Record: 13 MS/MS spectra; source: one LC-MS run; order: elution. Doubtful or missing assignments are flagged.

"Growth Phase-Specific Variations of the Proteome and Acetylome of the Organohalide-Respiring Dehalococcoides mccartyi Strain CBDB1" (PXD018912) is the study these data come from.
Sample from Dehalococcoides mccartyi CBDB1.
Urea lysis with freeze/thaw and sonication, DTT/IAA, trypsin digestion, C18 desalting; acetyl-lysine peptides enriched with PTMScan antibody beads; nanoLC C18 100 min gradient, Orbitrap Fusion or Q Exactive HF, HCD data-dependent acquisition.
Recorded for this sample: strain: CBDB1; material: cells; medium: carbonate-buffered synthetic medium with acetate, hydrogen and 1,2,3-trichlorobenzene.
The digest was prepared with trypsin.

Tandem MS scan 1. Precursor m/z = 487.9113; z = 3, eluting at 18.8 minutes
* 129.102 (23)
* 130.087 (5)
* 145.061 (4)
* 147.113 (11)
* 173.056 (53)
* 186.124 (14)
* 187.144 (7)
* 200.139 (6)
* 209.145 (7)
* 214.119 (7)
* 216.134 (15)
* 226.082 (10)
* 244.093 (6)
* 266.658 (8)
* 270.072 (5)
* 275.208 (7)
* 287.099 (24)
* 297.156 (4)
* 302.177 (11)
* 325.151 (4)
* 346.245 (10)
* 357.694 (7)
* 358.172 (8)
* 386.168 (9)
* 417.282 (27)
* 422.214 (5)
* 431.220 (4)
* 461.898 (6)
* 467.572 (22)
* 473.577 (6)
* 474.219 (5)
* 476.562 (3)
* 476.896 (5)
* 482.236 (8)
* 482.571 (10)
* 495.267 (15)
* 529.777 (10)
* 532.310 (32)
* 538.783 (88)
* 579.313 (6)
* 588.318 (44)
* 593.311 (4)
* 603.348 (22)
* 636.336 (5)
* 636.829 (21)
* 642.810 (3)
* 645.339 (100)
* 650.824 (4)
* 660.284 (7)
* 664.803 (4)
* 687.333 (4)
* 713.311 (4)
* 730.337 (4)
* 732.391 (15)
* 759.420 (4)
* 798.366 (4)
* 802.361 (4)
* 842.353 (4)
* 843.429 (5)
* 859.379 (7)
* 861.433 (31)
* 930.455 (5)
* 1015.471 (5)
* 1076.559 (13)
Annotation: 147.113 = y1 +K, 275.208 = y2 +K, 346.245 = y3 +A, 417.282 = y4 +A, 209.145 = y4++, 532.310 = y5 +D, 266.658 = y5++, 603.348 = y6 +A, 302.177 = y6++, 732.391 = y7 +E, 861.433 = y8 +E, 431.220 = y8++, 495.267 = y9++ +K, 1076.559 = y10 +S, 538.783 = y10++, 588.318 = y11++ +V, 645.339 = y12++ +N, 173.056 = b1 +[Carbamyl]-E, 287.099 = b2 +N, 386.168 = b3 +V, 730.337 = b6 +SKE, 859.379 = b7 +E, 129.102 = y1-H2O, 130.087 = y1-NH3, 357.694 = y7-H2O++, 843.429 = y8-H2O, 422.214 = y8-H2O++, 529.777 = y10-H2O++, 579.313 = y11-H2O++, 636.336 = y12-H2O++, 636.829 = y12-NH3++, 270.072 = b2-NH3, 713.311 = b6-NH3, 842.353 = b7-NH3, 145.061 = a1, 358.172 = a3, 482.236 = precursor-NH3+++, 186.124 = internal-NV-CO, 200.139 = internal-AK, 214.119 = internal-NV, 216.134 = internal-SK, 474.219 = internal-SKEE, 482.571 = precursor-NH3+++ M+1
Match: [Carbamyl]-ENVSKEEADAAKK (confidence 0.90)
PTMs: carbamylation on the N-terminus
Calculated monoisotopic mass: 1460.7107 Da
Backbone bonds with an ion: 12 of 12

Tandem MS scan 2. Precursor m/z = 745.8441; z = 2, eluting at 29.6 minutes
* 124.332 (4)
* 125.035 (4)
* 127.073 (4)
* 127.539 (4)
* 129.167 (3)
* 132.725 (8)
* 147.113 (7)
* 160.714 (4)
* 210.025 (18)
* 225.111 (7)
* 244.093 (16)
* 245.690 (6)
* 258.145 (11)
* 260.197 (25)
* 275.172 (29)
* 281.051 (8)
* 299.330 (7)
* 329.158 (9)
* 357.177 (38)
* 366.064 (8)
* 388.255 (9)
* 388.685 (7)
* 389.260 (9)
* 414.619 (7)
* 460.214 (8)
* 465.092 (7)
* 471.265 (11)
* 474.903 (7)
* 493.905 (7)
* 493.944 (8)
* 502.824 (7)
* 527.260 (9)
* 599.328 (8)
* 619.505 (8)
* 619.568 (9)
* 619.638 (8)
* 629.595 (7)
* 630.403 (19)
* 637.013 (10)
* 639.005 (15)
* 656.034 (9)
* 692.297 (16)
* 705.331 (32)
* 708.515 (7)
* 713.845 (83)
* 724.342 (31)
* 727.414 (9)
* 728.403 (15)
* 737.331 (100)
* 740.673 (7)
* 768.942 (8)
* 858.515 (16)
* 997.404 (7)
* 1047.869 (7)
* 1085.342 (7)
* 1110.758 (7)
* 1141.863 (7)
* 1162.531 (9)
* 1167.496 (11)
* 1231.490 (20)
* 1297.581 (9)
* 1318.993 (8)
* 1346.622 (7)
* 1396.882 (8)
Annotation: 147.113 = y1 +K, 260.197 = y2 +L, 1162.531 = y10, 329.158 = b2 +[Carbamyl]-RE, 527.260 = b4 +PT, 1231.490 = b10, 1167.496 = b10-CH4SO, 713.845 = precursor-CH4SO++, 737.331 = precursor-NH3++
Match: [Carbamyl]-REPTPEEM[Oxidation]SDLK (confidence 0.30); alternatively something unlisted (confidence 0.70)

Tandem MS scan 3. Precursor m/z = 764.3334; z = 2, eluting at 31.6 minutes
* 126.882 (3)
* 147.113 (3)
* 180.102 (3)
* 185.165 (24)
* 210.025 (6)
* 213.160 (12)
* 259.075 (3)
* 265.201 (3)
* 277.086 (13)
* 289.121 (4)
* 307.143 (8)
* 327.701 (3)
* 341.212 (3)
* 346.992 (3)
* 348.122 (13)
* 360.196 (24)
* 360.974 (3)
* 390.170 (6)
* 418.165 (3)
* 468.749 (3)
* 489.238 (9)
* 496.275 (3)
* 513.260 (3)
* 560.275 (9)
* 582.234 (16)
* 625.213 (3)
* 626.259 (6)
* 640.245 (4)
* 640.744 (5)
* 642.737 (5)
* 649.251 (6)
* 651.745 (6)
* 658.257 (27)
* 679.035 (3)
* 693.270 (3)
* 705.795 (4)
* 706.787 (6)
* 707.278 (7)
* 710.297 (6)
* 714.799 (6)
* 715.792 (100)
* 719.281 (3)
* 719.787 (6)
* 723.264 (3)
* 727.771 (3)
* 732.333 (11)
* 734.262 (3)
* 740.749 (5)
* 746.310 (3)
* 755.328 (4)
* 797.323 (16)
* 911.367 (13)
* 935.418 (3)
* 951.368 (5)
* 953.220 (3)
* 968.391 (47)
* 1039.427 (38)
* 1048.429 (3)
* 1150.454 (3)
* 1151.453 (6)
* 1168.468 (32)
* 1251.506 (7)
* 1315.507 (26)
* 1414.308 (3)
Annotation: 147.113 = y1 +K, 307.143 = y2 +C[Carbamidomethyl], 582.234 = y4 +GW[Dioxidation], 710.297 = y5 +Q, 797.323 = y6 +S, 911.367 = y7 +N, 968.391 = y8 +G, 1039.427 = y9 +A, 1168.468 = y10 +E, 1315.507 = y11 +M[Oxidation], 658.257 = y11++, 714.799 = y12++ +I, 213.160 = b2 +VI, 360.196 = b3 +M[Oxidation], 489.238 = b4 +E, 560.275 = b5 +A, 693.270 = y5-NH3, 951.368 = y8-NH3, 1150.454 = y10-H2O, 1151.453 = y10-NH3, 1251.506 = y11-CH4SO, 626.259 = y11-CH4SO++, 649.251 = y11-H2O++, 705.795 = y12-H2O++, 496.275 = b5-CH4SO, 185.165 = a2, 732.333 = precursor-CH4SO++, 755.328 = precursor-H2O++, 259.075 = internal-M[Oxidation]E-H2O, 277.086 = internal-M[Oxidation]E, 348.122 = internal-M[Oxidation]EA, 390.170 = internal-IM[Oxidation]E
Match: VIM[Oxidation]EAGNSQGW[Dioxidation]C[Carbamidomethyl]K (confidence 0.90)
PTMs: oxidation on M3, dioxidation on W11 and carbamidomethylation on C12
Calculated monoisotopic mass: 1526.6494 Da
Backbone bonds with an ion: 11 of 12

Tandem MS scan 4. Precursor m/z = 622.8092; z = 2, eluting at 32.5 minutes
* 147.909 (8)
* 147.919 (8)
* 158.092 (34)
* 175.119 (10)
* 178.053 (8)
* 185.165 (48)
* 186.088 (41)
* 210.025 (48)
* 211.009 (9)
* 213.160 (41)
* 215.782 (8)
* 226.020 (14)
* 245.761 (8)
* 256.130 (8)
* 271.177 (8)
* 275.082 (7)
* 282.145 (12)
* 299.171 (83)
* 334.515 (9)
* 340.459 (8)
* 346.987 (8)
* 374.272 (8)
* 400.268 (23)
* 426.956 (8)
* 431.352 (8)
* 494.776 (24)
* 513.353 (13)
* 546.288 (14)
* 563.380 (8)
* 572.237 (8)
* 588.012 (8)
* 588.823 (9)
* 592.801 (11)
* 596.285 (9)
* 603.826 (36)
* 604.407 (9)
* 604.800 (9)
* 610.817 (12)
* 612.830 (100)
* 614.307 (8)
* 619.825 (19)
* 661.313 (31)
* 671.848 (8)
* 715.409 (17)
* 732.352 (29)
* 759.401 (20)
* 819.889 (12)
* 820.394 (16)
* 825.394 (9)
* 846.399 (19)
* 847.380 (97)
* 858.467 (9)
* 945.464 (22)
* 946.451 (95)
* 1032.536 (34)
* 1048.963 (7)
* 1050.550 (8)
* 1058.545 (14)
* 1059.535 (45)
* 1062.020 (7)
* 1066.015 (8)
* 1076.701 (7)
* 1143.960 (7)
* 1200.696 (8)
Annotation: 546.288 = y5, 661.313 = y6 +N[Deamidated], 732.352 = y7 +A, 847.380 = y8 +D, 946.451 = y9 +V, 1059.535 = y10 +L, 186.088 = b2 +NA, 299.171 = b3 +L, 282.145 = b3-NH3, 158.092 = a2, 271.177 = a3
Match: NALVDAN[Deamidated]GNVEK (confidence 0.98)
PTMs: deamidation on N7
Calculated monoisotopic mass: 1243.6044 Da
Backbone bonds with an ion: 6 of 11

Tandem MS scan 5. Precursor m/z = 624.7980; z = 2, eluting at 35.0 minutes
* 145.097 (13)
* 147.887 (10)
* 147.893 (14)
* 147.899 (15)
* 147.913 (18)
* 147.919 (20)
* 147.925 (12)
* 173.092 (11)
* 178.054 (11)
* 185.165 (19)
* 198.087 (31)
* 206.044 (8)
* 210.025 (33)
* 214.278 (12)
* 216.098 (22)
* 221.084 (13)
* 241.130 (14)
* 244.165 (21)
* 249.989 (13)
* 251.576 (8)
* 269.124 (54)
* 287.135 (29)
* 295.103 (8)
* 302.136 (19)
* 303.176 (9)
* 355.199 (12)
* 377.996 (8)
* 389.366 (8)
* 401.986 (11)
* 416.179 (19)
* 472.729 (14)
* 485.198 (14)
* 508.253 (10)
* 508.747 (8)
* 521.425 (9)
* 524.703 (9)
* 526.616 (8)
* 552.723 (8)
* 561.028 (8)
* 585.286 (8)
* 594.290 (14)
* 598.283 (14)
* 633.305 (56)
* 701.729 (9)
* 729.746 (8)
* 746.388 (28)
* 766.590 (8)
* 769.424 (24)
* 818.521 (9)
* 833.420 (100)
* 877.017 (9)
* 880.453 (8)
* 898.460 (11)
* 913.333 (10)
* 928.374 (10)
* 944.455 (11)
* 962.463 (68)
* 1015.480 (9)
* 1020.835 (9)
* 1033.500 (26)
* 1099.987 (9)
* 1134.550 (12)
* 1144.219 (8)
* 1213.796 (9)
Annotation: 244.165 = y2 +PK, 633.305 = y5 +NM[Oxidation]Q, 746.388 = y6 +L, 833.420 = y7 +S, 962.463 = y8 +E, 1033.500 = y9 +A, 1134.550 = y10 +T, 216.098 = b2 +[Carbamyl]-AT, 287.135 = b3 +A, 416.179 = b4 +E, 355.199 = y3-NH3, 769.424 = y7-CH4SO, 898.460 = y8-CH4SO, 944.455 = y8-H2O, 472.729 = y8-H2O++, 508.253 = y9-H2O++, 198.087 = b2-H2O, 269.124 = b3-H2O, 485.198 = b5-H2O, 598.283 = b6-H2O, 145.097 = internal-TA-CO, 173.092 = internal-TA, 302.136 = internal-TAE
Match: [Carbamyl]-ATAESLNM[Oxidation]QPK (confidence 0.90)
PTMs: carbamylation on the N-terminus and oxidation on M8
Calculated monoisotopic mass: 1247.5816 Da
Backbone bonds with an ion: 7 of 10

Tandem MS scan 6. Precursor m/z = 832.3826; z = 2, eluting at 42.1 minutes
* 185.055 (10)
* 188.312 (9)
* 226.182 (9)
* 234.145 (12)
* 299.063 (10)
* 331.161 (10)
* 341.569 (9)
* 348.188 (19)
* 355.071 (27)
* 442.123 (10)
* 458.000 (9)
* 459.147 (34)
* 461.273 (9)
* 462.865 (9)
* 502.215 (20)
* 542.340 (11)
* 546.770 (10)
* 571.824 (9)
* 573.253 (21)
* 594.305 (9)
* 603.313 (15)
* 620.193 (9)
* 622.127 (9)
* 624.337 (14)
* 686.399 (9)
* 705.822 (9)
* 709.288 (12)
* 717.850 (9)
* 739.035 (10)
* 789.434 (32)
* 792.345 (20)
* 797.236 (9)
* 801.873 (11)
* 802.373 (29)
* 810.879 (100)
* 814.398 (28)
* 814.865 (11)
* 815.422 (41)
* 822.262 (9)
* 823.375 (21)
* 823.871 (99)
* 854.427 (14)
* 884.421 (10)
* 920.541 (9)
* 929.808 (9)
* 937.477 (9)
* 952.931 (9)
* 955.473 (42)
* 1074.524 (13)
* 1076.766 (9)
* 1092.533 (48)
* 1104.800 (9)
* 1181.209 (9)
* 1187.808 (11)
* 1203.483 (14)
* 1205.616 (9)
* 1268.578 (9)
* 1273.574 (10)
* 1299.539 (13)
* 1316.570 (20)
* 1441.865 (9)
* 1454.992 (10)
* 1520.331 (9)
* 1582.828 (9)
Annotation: 234.145 = y2 +SK, 348.188 = y3 +N, 461.273 = y4 +I, 624.337 = y5 +Y, 854.427 = y7 +TE, 955.473 = y8 +T, 1092.533 = y9 +H, 546.770 = y9++, 1205.616 = y10 +I, 603.313 = y10++, 717.850 = y12++ +ND, 459.147 = b4, 709.288 = b6 +IH, 1203.483 = b10, 1316.570 = b11 +I, 331.161 = y3-NH3, 1074.524 = y9-H2O, 594.305 = y10-H2O++, 442.123 = b4-NH3, 1299.539 = b11-NH3, 823.375 = precursor-H2O++, 823.871 = precursor-NH3++
Match: [Carbamyl]-GENDIHTTEYINSK (confidence 0.70); alternatively something unlisted (confidence 0.30)

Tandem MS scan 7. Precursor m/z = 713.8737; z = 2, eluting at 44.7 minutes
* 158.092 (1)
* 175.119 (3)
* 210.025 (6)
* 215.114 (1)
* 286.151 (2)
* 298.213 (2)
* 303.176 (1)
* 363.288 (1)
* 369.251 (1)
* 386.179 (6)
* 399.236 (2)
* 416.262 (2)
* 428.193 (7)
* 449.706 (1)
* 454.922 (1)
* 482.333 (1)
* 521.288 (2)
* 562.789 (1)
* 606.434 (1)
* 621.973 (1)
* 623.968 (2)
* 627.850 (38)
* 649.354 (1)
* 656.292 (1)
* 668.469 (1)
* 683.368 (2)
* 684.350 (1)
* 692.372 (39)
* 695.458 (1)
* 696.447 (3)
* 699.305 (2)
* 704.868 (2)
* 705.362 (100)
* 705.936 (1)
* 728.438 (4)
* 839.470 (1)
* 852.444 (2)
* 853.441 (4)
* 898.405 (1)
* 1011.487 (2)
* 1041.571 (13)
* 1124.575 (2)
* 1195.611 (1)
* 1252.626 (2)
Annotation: 175.119 = y1 +R, 303.176 = y3 +AG, 416.262 = y4 +L, 728.438 = y7 +QAI, 1041.571 = y10 +PSE, 521.288 = y10++, 627.850 = y12++ +GR, 386.179 = b3 +[Carbamyl]-EGR, 699.305 = b6 +PSE, 898.405 = b8 +QA, 449.706 = b8++, 1011.487 = b9 +I, 1124.575 = b10 +L, 562.789 = b10++, 1195.611 = b11 +A, 1252.626 = b12 +G, 158.092 = y1-NH3, 215.114 = y2-NH3, 286.151 = y3-NH3, 399.236 = y4-NH3, 839.470 = y8-H2O, 704.868 = precursor-H2O++, 705.362 = precursor-NH3++, 298.213 = internal-AIL, 369.251 = internal-AILA
Match: [Carbamyl]-EGRPSEQAILAGR (confidence 0.40); alternatively something unlisted (confidence 0.60)

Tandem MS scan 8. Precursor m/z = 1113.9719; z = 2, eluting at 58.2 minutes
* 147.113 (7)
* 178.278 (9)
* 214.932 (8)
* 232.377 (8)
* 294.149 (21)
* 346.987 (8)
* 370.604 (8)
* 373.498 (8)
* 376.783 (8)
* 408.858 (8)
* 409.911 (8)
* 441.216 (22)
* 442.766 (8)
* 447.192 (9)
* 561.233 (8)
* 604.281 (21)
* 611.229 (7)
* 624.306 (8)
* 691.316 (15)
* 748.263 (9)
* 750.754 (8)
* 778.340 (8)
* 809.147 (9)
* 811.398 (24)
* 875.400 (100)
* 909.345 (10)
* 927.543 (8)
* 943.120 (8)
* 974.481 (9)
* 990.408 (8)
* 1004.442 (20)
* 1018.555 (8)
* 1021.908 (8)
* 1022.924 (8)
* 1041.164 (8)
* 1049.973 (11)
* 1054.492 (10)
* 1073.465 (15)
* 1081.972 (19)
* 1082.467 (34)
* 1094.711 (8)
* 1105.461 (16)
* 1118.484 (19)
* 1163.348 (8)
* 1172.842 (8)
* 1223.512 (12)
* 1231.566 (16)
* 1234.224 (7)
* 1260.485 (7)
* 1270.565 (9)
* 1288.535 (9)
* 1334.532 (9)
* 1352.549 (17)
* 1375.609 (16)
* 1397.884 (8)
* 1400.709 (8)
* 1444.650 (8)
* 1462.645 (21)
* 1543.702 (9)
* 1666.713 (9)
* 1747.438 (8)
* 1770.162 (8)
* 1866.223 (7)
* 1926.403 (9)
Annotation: 147.113 = y1 +K, 294.149 = y2 +M[Oxidation], 441.216 = y3 +F, 604.281 = y4 +Y, 691.316 = y5 +S, 778.340 = y6 +S, 875.400 = y7 +P, 1004.442 = y8 +E, 1118.484 = y9 +N, 1231.566 = y10 +L, 1375.609 = y12 +GS, 1462.645 = y13 +S, 1021.908 = y18++, 909.345 = b9, 1223.512 = b12 +SLN, 1352.549 = b13 +E, 811.398 = y7-CH4SO, 1054.492 = y9-CH4SO, 1444.650 = y13-H2O, 748.263 = b7-NH3, 1334.532 = b13-H2O, 1081.972 = precursor-CH4SO++, 1105.461 = precursor-NH3++, 1082.467 = precursor-CH4SO++ M+1
Match: LAM[Dioxidation]DNGMSGSLNEPSSYFM[Oxidation]K (confidence 0.50); alternatively LAMDNGM[Dioxidation]SGSLNEPSSYFM[Oxidation]K (confidence 0.35); alternatively something unlisted (confidence 0.15)

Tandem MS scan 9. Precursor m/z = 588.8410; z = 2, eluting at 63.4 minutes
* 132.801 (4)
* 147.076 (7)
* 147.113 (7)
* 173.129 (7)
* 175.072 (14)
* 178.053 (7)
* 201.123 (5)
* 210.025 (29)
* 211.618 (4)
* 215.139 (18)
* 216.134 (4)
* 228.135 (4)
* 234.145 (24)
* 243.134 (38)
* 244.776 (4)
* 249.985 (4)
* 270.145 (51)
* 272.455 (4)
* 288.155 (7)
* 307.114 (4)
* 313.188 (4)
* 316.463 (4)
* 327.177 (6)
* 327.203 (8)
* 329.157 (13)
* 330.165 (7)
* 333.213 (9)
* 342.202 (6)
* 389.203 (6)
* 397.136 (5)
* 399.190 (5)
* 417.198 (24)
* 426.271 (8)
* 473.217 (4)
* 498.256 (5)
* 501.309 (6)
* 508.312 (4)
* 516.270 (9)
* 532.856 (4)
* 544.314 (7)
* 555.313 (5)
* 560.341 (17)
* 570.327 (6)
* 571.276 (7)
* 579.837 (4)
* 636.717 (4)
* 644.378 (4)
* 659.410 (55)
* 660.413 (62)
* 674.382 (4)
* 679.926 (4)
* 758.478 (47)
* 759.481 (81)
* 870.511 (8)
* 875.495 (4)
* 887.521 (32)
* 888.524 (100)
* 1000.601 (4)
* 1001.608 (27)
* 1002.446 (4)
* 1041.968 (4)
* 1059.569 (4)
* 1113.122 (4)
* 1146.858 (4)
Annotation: 147.113 = y1 +K, 234.145 = y2 +S, 333.213 = y3 +V, 560.341 = y5 +NL, 659.410 = y6 +V, 758.478 = y7 +V, 887.521 = y8 +E, 1000.601 = y9 +L, 175.072 = b2 +SS, 288.155 = b3 +L, 417.198 = b4 +E, 516.270 = b5 +V, 216.134 = y2-H2O, 270.145 = b3-H2O, 399.190 = b4-H2O, 498.256 = b5-H2O, 147.076 = a2, 389.203 = a4, 313.188 = internal-VVN, 327.203 = internal-VNL, 330.165 = internal-SLE, 342.202 = internal-LEV, 426.271 = internal-VVNL, 660.413 = y6 M+1, 759.481 = y7 M+1, 888.524 = y8 M+1, 1001.608 = y9 M+1
Match: SSLEVVNLVSK selected as M+2 (confidence 0.99)
PTMs: none
Calculated monoisotopic mass: 1173.6605 Da
Backbone bonds with an ion: 8 of 10

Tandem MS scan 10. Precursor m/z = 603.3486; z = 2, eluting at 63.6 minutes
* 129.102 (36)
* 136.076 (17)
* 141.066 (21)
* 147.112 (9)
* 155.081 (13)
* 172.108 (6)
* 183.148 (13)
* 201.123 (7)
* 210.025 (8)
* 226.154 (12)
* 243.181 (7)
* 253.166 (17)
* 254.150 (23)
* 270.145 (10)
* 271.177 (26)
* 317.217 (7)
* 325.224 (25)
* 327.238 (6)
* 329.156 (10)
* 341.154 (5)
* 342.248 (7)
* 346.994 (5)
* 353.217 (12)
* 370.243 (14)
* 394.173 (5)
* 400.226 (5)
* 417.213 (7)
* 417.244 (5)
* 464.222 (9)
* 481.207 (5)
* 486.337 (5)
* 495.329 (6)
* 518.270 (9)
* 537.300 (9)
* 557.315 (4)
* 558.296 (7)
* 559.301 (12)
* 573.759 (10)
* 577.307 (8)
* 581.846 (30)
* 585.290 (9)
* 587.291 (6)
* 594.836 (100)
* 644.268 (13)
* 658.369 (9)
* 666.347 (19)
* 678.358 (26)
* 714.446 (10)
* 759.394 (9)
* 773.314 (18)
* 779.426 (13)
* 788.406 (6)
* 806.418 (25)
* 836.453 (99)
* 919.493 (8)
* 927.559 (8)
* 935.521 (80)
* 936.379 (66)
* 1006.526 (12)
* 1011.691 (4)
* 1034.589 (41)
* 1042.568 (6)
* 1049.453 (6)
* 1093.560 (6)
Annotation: 147.112 = y1 +K, 317.217 = y3 +GI, 537.300 = y5 +GY, 666.347 = y6 +E, 779.426 = y7 +L, 836.453 = y8 +G, 935.521 = y9 +V, 1034.589 = y10 +V, 172.108 = b1 +[Carbamyl]-K, 271.177 = b2 +V, 370.243 = b3 +V, 129.102 = y1-H2O, 253.166 = b2-H2O, 254.150 = b2-NH3, 353.217 = b3-NH3, 1042.568 = b10-NH3, 243.181 = a2, 342.248 = a3, 594.836 = precursor-NH3++, 136.076 = immonium Y
Match: [Carbamyl]-KVVGLEGYGIK (confidence 0.85); alternatively something unlisted (confidence 0.15)
PTMs: carbamylation on the N-terminus
Calculated monoisotopic mass: 1204.6816 Da
Backbone bonds with an ion: 8 of 10

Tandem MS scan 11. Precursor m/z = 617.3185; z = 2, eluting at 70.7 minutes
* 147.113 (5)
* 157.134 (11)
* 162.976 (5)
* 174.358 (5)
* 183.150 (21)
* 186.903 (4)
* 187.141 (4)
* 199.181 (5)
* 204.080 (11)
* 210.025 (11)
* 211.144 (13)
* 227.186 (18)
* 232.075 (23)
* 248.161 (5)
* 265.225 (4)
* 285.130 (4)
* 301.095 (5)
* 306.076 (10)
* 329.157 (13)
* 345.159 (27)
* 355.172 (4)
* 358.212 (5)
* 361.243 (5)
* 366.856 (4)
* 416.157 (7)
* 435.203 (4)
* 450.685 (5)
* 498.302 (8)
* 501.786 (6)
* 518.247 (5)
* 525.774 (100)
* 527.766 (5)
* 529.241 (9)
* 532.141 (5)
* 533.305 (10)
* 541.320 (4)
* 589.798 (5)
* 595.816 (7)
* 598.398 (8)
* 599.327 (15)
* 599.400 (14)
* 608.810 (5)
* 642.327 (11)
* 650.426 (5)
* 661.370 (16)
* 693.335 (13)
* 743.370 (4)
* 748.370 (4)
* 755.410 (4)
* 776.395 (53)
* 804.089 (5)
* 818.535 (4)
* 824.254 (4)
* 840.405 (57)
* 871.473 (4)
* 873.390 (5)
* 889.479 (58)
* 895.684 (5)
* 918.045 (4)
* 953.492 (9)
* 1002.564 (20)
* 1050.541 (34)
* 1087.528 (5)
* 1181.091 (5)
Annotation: 147.113 = y1 +K, 248.161 = y2 +T, 361.243 = y3 +I, 498.302 = y4 +H, 661.370 = y5 +Y, 776.395 = y6 +D, 889.479 = y7 +I, 1002.564 = y8 +L, 501.786 = y8++, 232.075 = b2 +[Carbamyl]-GM, 345.159 = b3 +L, 873.390 = b7, 1087.528 = b9 +IT, 871.473 = y7-H2O, 204.080 = a2, 608.810 = precursor-NH3++, 416.157 = internal-DYH, 529.241 = internal-IDYH
Match: [Carbamyl]-GMLIDYHITK (confidence 0.85); alternatively something unlisted (confidence 0.15)
PTMs: carbamylation on the N-terminus
Calculated monoisotopic mass: 1232.6223 Da
Backbone bonds with an ion: 8 of 9

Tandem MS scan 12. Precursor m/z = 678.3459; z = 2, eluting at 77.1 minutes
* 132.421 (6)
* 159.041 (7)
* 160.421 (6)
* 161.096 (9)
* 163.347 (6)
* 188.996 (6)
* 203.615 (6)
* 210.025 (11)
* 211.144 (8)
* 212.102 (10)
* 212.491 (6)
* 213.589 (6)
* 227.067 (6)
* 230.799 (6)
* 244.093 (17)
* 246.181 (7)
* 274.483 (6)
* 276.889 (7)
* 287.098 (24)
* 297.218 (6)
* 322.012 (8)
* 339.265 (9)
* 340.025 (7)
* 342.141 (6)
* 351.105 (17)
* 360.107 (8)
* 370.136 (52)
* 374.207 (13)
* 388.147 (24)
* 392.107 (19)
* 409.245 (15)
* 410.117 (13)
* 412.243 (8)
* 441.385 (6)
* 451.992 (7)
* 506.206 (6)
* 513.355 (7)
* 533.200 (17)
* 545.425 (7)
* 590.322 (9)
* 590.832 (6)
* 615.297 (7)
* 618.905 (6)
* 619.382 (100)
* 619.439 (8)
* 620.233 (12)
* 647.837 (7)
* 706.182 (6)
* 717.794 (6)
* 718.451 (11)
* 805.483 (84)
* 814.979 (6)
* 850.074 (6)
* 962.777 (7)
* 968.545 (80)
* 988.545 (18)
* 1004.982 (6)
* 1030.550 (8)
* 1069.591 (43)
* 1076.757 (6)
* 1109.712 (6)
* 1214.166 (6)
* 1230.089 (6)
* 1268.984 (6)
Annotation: 246.181 = y2 +VK, 409.245 = y3 +Y, 619.382 = y5 +PL, 718.451 = y6 +V, 805.483 = y7 +S, 968.545 = y8 +Y, 1069.591 = y9 +T, 159.041 = b1 +[Carbamyl]-D, 287.098 = b2 +Q, 388.147 = b3 +T, 590.322 = y10-H2O++, 370.136 = b3-H2O, 533.200 = b4-H2O, 620.233 = b5-H2O, 211.144 = internal-PL, 374.207 = internal-PLY
Match: [Carbamyl]-DQTYSVPLYVK (confidence 0.90)
PTMs: carbamylation on the N-terminus
Calculated monoisotopic mass: 1354.6769 Da
Backbone bonds with an ion: 8 of 10

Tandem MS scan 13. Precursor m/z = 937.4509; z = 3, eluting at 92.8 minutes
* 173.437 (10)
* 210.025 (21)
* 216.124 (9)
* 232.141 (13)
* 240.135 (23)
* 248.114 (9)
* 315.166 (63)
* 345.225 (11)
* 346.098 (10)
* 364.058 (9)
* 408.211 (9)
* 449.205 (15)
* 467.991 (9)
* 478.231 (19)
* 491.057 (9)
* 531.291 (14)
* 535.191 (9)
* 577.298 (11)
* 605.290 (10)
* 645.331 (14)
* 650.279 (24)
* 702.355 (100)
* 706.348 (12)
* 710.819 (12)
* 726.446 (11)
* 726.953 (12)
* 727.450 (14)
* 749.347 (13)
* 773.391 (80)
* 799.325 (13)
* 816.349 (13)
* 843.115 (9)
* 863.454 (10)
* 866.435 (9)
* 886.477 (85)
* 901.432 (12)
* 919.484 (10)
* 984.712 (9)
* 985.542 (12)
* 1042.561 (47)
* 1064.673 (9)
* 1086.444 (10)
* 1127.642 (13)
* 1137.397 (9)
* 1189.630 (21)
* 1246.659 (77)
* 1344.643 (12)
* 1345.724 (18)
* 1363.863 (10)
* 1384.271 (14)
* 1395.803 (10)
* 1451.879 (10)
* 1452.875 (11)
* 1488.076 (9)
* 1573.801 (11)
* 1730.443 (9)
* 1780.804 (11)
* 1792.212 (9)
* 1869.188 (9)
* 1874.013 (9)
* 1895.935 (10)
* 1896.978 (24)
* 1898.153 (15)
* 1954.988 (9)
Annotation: 232.141 = y2 +GR, 345.225 = y3 +L, 531.291 = y5 +GE, 645.331 = y6 +N, 702.355 = y7 +G, 773.391 = y8 +A, 886.477 = y9 +L, 985.542 = y10 +V, 1042.561 = y11 +G, 1189.630 = y12 +F, 1246.659 = y13 +G, 1345.724 = y14 +V, 1573.801 = y16 +NN, 866.435 = y18++ +SA, 315.166 = b3 +[Carbamyl]-TLG, 478.231 = b4 +Y, 650.279 = b6 +DG, 749.347 = b7 +V, 240.135 = b2-H2O, 449.205 = internal-LGYD
Match: [Carbamyl]-TLGYDGVGSDASANNVGFGVLAGNGELGR (confidence 0.90)
PTMs: carbamylation on the N-terminus
Calculated monoisotopic mass: 2809.3267 Da
Backbone bonds with an ion: 18 of 28